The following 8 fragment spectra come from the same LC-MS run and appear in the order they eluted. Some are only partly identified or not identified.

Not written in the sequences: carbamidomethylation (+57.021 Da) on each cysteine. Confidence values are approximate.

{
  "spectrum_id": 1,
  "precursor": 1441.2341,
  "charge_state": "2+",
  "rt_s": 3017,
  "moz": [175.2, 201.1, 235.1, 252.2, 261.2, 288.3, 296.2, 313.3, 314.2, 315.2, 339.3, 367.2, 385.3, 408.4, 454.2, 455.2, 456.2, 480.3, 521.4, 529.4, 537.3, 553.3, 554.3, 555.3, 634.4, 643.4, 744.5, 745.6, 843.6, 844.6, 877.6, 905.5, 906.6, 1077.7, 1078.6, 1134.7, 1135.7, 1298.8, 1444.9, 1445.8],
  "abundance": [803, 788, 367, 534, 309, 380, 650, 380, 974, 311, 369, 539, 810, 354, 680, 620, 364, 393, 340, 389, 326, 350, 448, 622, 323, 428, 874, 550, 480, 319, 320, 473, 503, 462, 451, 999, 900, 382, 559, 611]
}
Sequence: EALALGVNHIDTSDFYGPHVTN[+0.9840]QIIR
Estimated probability: 55%
Lower-ranked matches: EALALGVNHIDTSDFYGPHVTNQIIR isolated at M+1 30%; EALALGVN[+0.9840]HIDTSDFYGPHVTNQIIR 5%
Taxon: Escherichia coli; Observed mass: 2880.454 Da
Marked peaks, assuming the first:
175.2  y1+
288.3  y2+
529.4  y4+
1298.8  y11+
1445.8  y12+
201.1  b2+
314.2  b3+
385.3  b4+
555.3  b6+
905.5  b9+
296.2  b3-H2O+
367.2  b4-H2O+
480.3  b5-H2O+
537.3  b6-H2O+
877.6  a9+

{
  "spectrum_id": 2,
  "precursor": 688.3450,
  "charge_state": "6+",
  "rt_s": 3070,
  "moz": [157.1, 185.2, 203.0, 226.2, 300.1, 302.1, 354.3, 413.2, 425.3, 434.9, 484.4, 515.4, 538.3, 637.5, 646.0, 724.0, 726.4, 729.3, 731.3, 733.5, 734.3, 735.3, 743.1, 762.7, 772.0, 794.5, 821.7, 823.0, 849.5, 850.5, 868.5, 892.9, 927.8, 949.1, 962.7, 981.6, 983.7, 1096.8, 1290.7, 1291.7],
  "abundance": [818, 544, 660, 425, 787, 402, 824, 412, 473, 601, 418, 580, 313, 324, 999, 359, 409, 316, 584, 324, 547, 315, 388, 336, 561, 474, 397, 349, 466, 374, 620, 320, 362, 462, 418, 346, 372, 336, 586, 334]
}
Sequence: SDVPQGAAILGAISGAHHVHQMAEHYGVPVILHTDHCAK isolated at M+1
Estimated probability: 80%
Lower-ranked matches: SDVPQGAAILGAISGAHHVHQ[+0.9840]MAEHYGVPVILHTDHCAK 5%
Taxon: Escherichia coli; Observed mass: 4124.026 Da (M+1 peak)
Marked peaks, assuming the first:
515.4  y4+
731.3  y6+
868.5  y7+
434.9  y7++
981.6  y8+
1290.7  y11+
646.0  y11++
724.0  y13++
949.1  y25+++
203.0  b2+
302.1  b3+
726.4  b8+
1291.7  y11+ M+1

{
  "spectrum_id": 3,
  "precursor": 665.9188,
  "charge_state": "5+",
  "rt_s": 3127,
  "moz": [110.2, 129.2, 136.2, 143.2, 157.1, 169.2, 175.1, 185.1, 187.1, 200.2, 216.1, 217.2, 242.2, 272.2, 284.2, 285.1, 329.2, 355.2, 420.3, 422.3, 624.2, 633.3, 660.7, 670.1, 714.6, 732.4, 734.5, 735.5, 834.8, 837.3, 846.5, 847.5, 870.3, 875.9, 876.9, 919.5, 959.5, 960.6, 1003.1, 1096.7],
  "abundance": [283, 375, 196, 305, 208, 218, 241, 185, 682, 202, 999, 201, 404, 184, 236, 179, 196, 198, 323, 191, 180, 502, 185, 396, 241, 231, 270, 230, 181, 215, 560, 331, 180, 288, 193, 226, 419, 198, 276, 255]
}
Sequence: TNLAGLMDGYFHHEASIEGGQHLNVNVMNR isolated at M+1
Estimated probability: 85%
Lower-ranked matches: none
Modified residues: none; Calculated mass: 3323.5564 Da; Taxon: Escherichia coli; Observed mass: 3324.558 Da (M+1 peak)
Marked peaks:
175.1  y1+
420.3  y3+
633.3  y5+
732.4  y6+
846.5  y7+
959.5  y8+
1096.7  y9+
670.1  y12++
734.5  y13++
834.8  y15++
870.3  y16++
1003.1  y18++
837.3  y22+++
919.5  y24+++
216.1  b2+
329.2  b3+
157.1  y1-H2O+
272.2  y2-NH3+
110.2  imm(H)
136.2  imm(Y)
847.5  y7+ M+1
960.6  y8+ M+1

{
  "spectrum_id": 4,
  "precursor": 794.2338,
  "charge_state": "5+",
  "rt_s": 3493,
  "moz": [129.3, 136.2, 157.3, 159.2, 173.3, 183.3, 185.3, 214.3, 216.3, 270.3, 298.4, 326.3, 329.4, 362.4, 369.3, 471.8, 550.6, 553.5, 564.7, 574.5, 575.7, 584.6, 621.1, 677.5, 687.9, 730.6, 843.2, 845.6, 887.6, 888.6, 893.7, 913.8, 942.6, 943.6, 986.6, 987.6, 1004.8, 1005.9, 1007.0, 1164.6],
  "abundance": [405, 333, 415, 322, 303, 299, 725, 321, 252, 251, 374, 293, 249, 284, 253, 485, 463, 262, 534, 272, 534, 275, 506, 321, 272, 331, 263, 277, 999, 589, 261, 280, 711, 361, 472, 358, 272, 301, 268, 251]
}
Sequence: WQTHLINPHIILSKEPQGFVADATINTPN[+0.9840]GVLVASGK
Estimated probability: 50%
Lower-ranked matches: none
Observed mass: 3966.133 Da
Marked peaks:
362.4  y4+
574.5  y6+
730.6  y8+
845.6  y9+
942.6  y10+
553.5  b4+
893.7  b7+
564.7  b9++
621.1  b10++
677.5  b11++
129.3  y1-H2O+
159.2  imm(W)
943.6  y10+ M+1

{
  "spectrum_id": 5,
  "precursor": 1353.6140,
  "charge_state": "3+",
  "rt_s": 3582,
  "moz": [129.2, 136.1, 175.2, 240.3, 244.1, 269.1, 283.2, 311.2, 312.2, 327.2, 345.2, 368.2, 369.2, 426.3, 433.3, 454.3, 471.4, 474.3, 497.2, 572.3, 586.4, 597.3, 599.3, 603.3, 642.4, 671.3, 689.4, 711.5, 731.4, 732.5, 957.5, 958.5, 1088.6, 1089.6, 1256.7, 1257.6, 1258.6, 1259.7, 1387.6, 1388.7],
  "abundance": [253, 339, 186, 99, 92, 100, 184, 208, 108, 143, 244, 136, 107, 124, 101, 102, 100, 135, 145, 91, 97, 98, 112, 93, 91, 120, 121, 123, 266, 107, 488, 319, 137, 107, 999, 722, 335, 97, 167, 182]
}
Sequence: M[+15.9949]YGEKQENVYYYITTLNENYHMPAMPEGAEEGIR isolated at M+2
Estimated probability: 80%
Lower-ranked matches: none
Observed mass: 4057.820 Da (M+2 peak)
Marked peaks:
175.2  y1+
345.2  y3+
474.3  y4+
603.3  y5+
731.4  y7+
957.5  y9+
1088.6  y10+
1256.7  y12+
1387.6  y13+
311.2  b2+
368.2  b3+
497.2  b4+
711.5  b11++
327.2  y3-H2O+
586.4  y5-NH3+
283.2  a2+
597.3  a5+
136.1  imm(Y)
732.5  y7+ M+1
958.5  y9+ M+1
1089.6  y10+ M+1
1257.6  y12+ M+1
1388.7  y13+ M+1

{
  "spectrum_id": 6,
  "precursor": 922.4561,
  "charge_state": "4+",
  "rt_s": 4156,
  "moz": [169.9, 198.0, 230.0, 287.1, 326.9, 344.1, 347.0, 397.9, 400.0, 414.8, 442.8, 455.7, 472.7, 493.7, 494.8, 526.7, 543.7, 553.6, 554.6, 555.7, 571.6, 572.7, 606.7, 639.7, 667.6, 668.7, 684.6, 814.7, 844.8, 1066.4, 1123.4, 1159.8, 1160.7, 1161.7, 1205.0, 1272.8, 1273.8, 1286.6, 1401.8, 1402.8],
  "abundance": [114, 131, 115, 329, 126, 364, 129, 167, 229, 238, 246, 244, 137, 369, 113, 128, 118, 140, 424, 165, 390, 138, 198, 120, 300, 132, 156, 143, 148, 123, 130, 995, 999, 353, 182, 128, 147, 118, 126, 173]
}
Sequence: MAIGPVIDNGFYYDVDLDRTLTQ[+0.9840]EDVEALEKR
Estimated probability: 25%
Lower-ranked matches: MAIGPVIDN[+0.9840]GFYYDVDLDRTLTQEDVEALEKR 5%; MAIGPVIDNGFYYDVDLDRTLTQEDVEALEKR isolated at M+1 5%; MAIGPVIDNGFYYDVDLDRTLTQEDVEALEKR[+0.9840] 5%
Observed mass: 3685.795 Da
Marked peaks, assuming the first:
1066.4  y18++
1123.4  y19++
1205.0  y20++
1286.6  y21++

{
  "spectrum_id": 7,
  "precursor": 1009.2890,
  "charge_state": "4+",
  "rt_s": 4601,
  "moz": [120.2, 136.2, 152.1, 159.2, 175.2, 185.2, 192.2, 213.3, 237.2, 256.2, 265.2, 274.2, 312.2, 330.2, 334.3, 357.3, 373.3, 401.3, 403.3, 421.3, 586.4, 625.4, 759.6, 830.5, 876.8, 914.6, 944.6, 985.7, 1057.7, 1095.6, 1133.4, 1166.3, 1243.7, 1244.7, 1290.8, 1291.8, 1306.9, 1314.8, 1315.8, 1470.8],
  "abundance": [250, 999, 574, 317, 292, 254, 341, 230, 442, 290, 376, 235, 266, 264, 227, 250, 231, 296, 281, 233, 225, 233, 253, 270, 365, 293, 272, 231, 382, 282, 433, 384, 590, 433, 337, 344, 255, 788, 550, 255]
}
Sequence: YTSSVVIDESVIQGIKDAASFAPLHNPAHLIGIEEALK isolated at M+1
Estimated probability: 80%
Lower-ranked matches: none
Observed mass: 4033.127 Da (M+1 peak)
Marked peaks:
759.6  y7+
985.7  y9+
1290.8  y12+
876.8  y16++
1306.9  y25++
1095.6  y31+++
1166.3  y33+++
265.2  b2+
334.3  b3-H2O+
421.3  b4-H2O+
944.6  b18-H2O++
237.2  a2+
120.2  imm(F)
136.2  imm(Y)
1291.8  y12+ M+1

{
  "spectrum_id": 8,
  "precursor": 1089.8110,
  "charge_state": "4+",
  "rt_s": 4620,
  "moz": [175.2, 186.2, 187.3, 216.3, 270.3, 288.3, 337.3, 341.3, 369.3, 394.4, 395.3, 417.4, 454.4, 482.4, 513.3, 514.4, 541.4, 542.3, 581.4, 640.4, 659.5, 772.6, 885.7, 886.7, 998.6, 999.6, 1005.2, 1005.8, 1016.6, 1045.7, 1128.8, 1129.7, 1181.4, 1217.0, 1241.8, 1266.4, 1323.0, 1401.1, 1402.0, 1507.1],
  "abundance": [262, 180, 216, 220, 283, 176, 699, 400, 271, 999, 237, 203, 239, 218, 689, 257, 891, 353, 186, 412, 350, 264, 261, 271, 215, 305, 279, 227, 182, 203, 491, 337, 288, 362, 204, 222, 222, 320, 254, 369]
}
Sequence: EPQGFVADATINTPNGVLVASGKHEDMYTAINELINKLER isolated at M+1
Estimated probability: 50%
Lower-ranked matches: EPQGFVADATINTPN[+0.9840]GVLVASGKHEDMYTAINELINKLER 20%; EPQGFVADATINTPNGVLVASGKHEDMYTAIN[+0.9840]ELINKLER 5%
Observed mass: 4355.215 Da (M+1 peak)
Marked peaks, assuming the first:
175.2  y1+
417.4  y3+
659.5  y5+
772.6  y6+
885.7  y7+
1128.8  y9+
1241.8  y10+
1181.4  y20++
1217.0  y21++
1266.4  y22++
1323.0  y23++
1401.1  y25++
1016.6  b10+
337.3  b3-H2O+
394.4  b4-H2O+
541.4  b5-H2O+
640.4  b6-H2O+
395.3  b4-H2O+ M+1
542.3  b5-H2O+ M+1

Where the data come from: Organism of origin: Escherichia coli. Experimental condition: material: cell pellet; medium: Mueller-Hinton II broth; time: overnight culture. The protein sample was treated with trypsin for digestion. Tandem mass spectra were obtained on Orbitrap Fusion Lumos by means of HCD fragmentation. Fragment m/z values are accurate only to about 0.5.